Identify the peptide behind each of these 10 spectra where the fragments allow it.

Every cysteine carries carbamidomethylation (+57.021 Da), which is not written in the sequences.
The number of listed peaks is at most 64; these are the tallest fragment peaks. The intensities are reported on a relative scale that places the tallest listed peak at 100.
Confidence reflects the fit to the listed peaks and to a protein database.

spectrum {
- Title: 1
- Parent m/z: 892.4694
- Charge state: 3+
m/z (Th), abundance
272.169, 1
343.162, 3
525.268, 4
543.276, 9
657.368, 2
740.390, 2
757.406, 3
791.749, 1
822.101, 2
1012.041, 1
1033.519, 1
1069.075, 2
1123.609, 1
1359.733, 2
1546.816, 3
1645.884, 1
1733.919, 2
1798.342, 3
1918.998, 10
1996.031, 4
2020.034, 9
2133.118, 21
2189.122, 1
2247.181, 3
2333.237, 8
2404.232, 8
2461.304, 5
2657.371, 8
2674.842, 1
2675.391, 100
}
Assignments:
m/z 272.169: y2 +PR
m/z 1033.519: y9
m/z 1546.816: y13
m/z 1645.884: y14 +V
m/z 1918.998: y17 +GES
m/z 2020.034: y18 +T
m/z 2133.118: y19 +L
m/z 1123.609: y20++ +I
m/z 2333.237: y21 +S
m/z 2461.304: y22 +Q
m/z 343.162: b3 +VDQ
m/z 543.276: b5 +SI
m/z 757.406: b7 +LT
m/z 1996.031: b18
m/z 2404.232: b22
m/z 525.268: b5-H2O
m/z 740.390: b7-NH3
m/z 2675.391: prec
Interpretation: VDQSILTGESVSVIK(hib)HTDPVPDPR 35%

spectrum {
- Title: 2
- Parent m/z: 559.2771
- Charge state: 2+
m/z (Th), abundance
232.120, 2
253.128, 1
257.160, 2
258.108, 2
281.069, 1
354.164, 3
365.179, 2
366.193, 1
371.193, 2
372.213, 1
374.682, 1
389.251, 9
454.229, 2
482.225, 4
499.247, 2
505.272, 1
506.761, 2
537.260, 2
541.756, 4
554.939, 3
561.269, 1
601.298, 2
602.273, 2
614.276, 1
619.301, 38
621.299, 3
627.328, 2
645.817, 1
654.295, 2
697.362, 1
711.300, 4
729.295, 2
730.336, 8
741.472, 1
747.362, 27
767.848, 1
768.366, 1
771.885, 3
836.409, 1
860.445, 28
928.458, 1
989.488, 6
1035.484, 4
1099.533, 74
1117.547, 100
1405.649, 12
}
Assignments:
m/z 389.251: y2 +K(hib)R
m/z 619.301: y4 +DD
m/z 747.362: y5 +Q
m/z 860.445: y6 +L
m/z 989.488: y7 +E
m/z 258.108: b2 +QE
m/z 371.193: b3 +L
m/z 499.247: b4 +Q
m/z 614.276: b5 +D
m/z 729.295: b6 +D
m/z 601.298: y4-H2O
m/z 602.273: y4-NH3
m/z 730.336: y5-NH3
m/z 365.179: y5-H2O++
m/z 354.164: b3-NH3
m/z 482.225: b4-NH3
m/z 711.300: b6-H2O
m/z 1117.547: prec
Interpretation: QELQDDK(hib)R 90%
Calculated monoisotopic mass: 1116.5411 Da
Mass error: -1.3 ppm

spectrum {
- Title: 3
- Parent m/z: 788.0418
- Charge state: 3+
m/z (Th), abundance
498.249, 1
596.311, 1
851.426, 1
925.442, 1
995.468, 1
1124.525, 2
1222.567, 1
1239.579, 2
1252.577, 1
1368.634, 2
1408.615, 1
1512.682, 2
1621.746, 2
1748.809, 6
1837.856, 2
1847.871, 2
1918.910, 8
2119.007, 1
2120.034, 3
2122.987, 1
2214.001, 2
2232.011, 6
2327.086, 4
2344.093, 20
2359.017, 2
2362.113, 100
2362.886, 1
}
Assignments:
m/z 1748.809: y14
m/z 1847.871: y15 +V
m/z 1918.910: y16 +A
m/z 2119.007: y18 +SI
m/z 596.311: b6-H2O
m/z 2362.113: prec
Interpretation: ENSIAVQK(hib)AADHYSEQMAQR 30%

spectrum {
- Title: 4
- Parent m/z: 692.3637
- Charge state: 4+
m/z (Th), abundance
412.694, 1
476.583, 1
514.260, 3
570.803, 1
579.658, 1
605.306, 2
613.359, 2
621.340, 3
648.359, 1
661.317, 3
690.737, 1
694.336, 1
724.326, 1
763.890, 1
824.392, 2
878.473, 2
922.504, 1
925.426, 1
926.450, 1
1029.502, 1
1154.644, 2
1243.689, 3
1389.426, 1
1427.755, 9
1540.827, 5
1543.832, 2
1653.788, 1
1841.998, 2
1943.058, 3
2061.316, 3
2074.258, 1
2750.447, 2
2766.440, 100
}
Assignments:
m/z 613.359: y5
m/z 1154.644: y9
m/z 621.340: y10++ +S
m/z 1427.755: y11 +W
m/z 476.583: y11+++
m/z 1540.827: y12 +L
m/z 1841.998: y14 +SK(hib)
m/z 1943.058: y15 +T
m/z 648.359: y15+++
m/z 514.260: b4
m/z 661.317: b5 +F
m/z 824.392: b6 +Y
m/z 412.694: b6++
m/z 925.426: b7 +T
m/z 2766.440: prec
Interpretation: REDIFYTSK(hib)LWSTFHRPELVR 40%

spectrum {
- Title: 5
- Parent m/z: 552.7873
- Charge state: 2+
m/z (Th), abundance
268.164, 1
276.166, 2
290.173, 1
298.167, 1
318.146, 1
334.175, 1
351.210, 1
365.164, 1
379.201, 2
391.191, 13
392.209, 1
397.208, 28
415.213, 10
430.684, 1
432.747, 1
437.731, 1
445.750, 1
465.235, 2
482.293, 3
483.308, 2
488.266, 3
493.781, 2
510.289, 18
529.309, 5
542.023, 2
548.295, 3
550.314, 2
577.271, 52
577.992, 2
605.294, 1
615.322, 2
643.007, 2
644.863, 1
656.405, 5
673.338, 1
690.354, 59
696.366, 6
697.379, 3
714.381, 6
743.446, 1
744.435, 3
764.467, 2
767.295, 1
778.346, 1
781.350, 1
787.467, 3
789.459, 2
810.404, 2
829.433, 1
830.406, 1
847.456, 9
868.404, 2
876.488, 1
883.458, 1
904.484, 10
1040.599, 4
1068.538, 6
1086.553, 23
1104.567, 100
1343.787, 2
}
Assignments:
m/z 276.166: y2 +TR
m/z 391.191: y3 +D
m/z 577.271: y4 +W
m/z 690.354: y5 +L
m/z 904.484: y6 +K(hib)
m/z 488.266: y7++ +A
m/z 415.213: b3 +EAK(hib)
m/z 714.381: b5 +LW
m/z 673.338: y5-NH3
m/z 397.208: b3-H2O
m/z 510.289: b4-H2O
m/z 696.366: b5-H2O
m/z 1104.567: prec
Interpretation: EAK(hib)LWDTR 90%
Calculated monoisotopic mass: 1103.5611 Da
Mass error: -1.0 ppm

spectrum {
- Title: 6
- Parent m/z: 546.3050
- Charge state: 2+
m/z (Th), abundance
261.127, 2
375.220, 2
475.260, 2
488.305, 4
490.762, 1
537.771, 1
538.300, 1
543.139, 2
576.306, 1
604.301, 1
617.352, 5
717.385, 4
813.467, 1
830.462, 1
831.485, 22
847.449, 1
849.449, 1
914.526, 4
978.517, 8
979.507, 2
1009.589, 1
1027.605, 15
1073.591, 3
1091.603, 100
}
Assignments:
m/z 375.220: y3 +LDK
m/z 488.305: y4 +I
m/z 617.352: y5 +E
m/z 831.485: y6 +K(hib)
m/z 978.517: y7 +M(ox)
m/z 261.127: b2 +LM(ox)
m/z 475.260: b3 +K(hib)
m/z 604.301: b4 +E
m/z 717.385: b5 +I
m/z 830.462: b6 +L
m/z 813.467: y6-H2O
m/z 576.306: a4
m/z 1091.603: prec
Interpretation: LM(ox)K(hib)EILDK 90%
Calculated monoisotopic mass: 1090.5944 Da
Mass error: +1.0 ppm

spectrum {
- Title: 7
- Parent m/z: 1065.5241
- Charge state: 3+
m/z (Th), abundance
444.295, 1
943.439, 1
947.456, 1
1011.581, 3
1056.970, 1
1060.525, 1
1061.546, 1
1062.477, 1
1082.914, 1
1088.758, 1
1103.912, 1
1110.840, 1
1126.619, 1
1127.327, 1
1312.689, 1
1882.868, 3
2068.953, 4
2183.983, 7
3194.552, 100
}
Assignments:
m/z 444.295: y4
m/z 1011.581: y9
m/z 1126.619: y10 +D
m/z 1312.689: y11 +W
m/z 1882.868: b16
m/z 2068.953: b17 +W
m/z 2183.983: b18 +D
m/z 3194.552: prec
Interpretation: ATHPLPK(hib)DCPVSSYNEWDPLEEVIVGR 25%

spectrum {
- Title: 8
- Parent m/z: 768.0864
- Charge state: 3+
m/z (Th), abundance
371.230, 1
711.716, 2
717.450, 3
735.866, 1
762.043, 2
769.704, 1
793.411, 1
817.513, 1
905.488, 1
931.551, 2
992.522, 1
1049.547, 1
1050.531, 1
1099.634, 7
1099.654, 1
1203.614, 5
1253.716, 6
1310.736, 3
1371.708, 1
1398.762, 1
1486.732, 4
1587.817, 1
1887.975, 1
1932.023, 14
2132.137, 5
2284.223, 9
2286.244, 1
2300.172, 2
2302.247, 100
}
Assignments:
m/z 717.450: y6
m/z 931.551: y8 +DV
m/z 1099.634: y10 +PA
m/z 1253.716: y12 +PG
m/z 1310.736: y13 +G
m/z 1932.023: y19
m/z 2132.137: y21 +TV
m/z 371.230: b4
m/z 905.488: b9
m/z 992.522: b10 +S
m/z 1049.547: b11 +G
m/z 1203.614: b13 +PG
m/z 1371.708: b15 +PA
m/z 1486.732: b16 +D
m/z 793.411: b17++ +V
m/z 2302.247: prec
Interpretation: VATVPQHATSGPGPADVSK(hib)VVAK 40%

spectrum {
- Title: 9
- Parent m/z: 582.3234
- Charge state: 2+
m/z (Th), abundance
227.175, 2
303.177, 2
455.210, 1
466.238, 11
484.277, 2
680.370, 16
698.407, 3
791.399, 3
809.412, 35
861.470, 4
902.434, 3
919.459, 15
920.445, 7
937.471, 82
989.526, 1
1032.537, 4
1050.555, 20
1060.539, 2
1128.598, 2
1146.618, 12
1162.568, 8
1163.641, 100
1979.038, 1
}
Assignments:
m/z 303.177: y2 +QR
m/z 466.238: y3 +Y
m/z 680.370: y4 +K(hib)
m/z 809.412: y5 +E
m/z 937.471: y6 +Q
m/z 1050.555: y7 +L
m/z 227.175: b2 +LL
m/z 484.277: b4 +QE
m/z 698.407: b5 +K(hib)
m/z 861.470: b6 +Y
m/z 989.526: b7 +Q
m/z 791.399: y5-H2O
m/z 919.459: y6-H2O
m/z 920.445: y6-NH3
m/z 1032.537: y7-H2O
m/z 1163.641: prec
Interpretation: LLQEK(hib)YQR 90%
Calculated monoisotopic mass: 1162.6346 Da
Mass error: -2.0 ppm

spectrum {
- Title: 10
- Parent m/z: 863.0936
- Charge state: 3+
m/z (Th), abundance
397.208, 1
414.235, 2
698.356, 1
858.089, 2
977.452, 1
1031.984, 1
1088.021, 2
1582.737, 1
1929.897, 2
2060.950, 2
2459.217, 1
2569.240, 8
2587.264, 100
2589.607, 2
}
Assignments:
m/z 1929.897: y17
m/z 2060.950: y18 +M
m/z 2459.217: y21 +AK(hib)I
m/z 414.235: b3 +QAK(hib)
m/z 397.208: b3-NH3
m/z 698.356: b6-NH3
m/z 2587.264: prec
Interpretation: QAK(hib)IMGSQSHLSDEIEEQTLEK 40%

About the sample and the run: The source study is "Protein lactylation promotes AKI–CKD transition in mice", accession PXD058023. Organism(s): Mus musculus. Proteins were digested with trypsin. The peptides were measured on timsTOF Pro. Note that fragments of known charge are reported as if singly charged.